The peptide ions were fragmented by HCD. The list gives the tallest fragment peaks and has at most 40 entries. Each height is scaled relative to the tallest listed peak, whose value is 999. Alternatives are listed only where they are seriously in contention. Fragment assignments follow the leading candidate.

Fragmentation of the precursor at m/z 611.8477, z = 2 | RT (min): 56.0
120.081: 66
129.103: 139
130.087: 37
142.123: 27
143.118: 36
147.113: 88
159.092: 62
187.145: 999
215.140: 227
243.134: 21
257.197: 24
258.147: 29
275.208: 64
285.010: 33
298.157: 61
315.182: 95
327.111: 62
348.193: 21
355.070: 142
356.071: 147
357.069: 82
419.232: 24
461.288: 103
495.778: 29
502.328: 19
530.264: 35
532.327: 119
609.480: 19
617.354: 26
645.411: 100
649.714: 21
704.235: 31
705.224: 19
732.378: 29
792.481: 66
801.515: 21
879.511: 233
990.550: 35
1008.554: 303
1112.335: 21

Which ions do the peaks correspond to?
147.113 y1 | 275.208 y2 | 461.288 y3 | 532.327 y4 | 645.411 y5 | 792.481 y6 | 879.511 y7 | 1008.554 y8 | 215.140 b2 | 129.103 y1-H2O | 130.087 y1-NH3 | 257.197 y2-H2O | 990.550 y8-H2O | 495.778 y8-H2O(2+) | 187.145 a2 | 243.134 int. LE | 315.182 int. WK | 348.193 int. SFL | 419.232 int. SFLA | 120.081 imm F | 159.092 imm W

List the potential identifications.
TLESFLAWKK, 99%

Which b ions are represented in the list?
b2.